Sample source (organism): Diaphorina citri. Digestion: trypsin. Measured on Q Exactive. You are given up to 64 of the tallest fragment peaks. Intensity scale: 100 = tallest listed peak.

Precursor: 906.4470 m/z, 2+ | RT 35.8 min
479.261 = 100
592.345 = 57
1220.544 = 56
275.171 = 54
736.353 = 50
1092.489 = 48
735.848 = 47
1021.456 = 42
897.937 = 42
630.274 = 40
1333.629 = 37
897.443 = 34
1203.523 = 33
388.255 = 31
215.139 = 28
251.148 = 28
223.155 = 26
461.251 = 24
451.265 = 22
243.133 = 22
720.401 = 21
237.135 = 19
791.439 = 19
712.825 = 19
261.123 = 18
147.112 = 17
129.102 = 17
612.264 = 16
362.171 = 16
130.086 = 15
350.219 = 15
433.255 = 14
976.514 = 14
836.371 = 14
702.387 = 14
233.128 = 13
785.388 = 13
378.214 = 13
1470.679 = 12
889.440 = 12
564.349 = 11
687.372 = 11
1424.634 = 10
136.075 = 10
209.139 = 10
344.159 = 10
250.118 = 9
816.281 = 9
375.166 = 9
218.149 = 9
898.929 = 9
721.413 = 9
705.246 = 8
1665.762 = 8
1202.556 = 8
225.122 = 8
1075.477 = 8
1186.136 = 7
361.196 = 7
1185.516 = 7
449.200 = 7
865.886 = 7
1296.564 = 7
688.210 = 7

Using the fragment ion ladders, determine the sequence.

Given a precursor m/z of 906.4470 and a charge of 2+, the neutral mass equals 1810.879 Da.

Start at 19.018 (water plus a proton) and follow the y series from the C-terminus:
y1 147.112: +128.094 = K
y2 218.149: +71.037 = A
y3 275.171: +57.022 = G
y4 388.255: +113.084 = L/I
y 687.372: +299.117 = a gap, not read here
y 836.371: +148.999 = C(+45.99)
y 1021.456: +185.085 = perhaps A + N, or G + Q (order unknown)
y 1092.489: +71.033 = A
y 1220.544: +128.055 = Q
y 1333.629: +113.085 = L/I
y 1470.679: +137.050 = H
MH+ - last y ion: 341.21 = a gap, not read here

The b series goes from the N-terminus, and its starting value is a proton (1.007):
b2 243.133: +242.126 = perhaps E + L/I, or K + N (order unknown)
b4 479.261: +236.128 = perhaps H + V (order unknown)
b5 592.345: +113.084 = L/I
b6 720.401: +128.056 = Q
b7 791.439: +71.038 = A
b9 976.514: +185.075 = perhaps A + N, or G + Q (order unknown)
b 1296.564: +320.050 = a gap, not read here
b 1424.634: +128.070 = Q
b 1665.762: +241.128 = perhaps L/I + Q (order unknown)
Whole peptide (MH+, less water) minus the last b ion: 128.11 = K

The complement of y 1470.679 lies 99.08 from b 243.133: V
The complement of y 687.372 lies 171.04 from b 1296.564: a gap, not read here

Combined: (242.126 Da)VHLQA(185.075 Da)C[+45.9877](171.04 Da)QLGAK. These steps give only the mass of each gap. I and L are not distinguished.

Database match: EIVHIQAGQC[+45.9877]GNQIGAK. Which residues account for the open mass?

- EI: calculated 242.127, observed 242.126
- GQ: calculated 185.080, observed 185.075
- GN: calculated 171.064, observed 171.04
Its calculated mass is 1810.882 Da, and the precursor gives 1810.879.

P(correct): 99%
Peak annotations:
129.10	y1-H2O
130.09	y1-NH3
147.11	y1
209.14	internal VH-CO
215.14	a2
218.15	y2
223.16	internal HI-CO
225.12	b2-H2O
237.14	internal VH
243.13	b2
251.15	internal HI
275.17	y3
350.22	internal IVH
388.26	y4
451.27	a4
461.25	b4-H2O
479.26	b4
564.35	a5
592.35	b5
687.37	y7
702.39	b6-H2O
712.83	b13 2+
720.40	b6
735.85	y14 2+
736.35	y14 2+ 13C
785.39	y15 2+
791.44	b7
836.37	y8
897.44	prec-H2O 2+
897.94	prec-NH3 2+
976.51	b9
1021.46	y10
1075.48	y11-NH3
1092.49	y11
1203.52	y12-NH3
1220.54	y12
1296.56	b12
1333.63	y13
1424.63	b13
1470.68	y14
1665.76	b16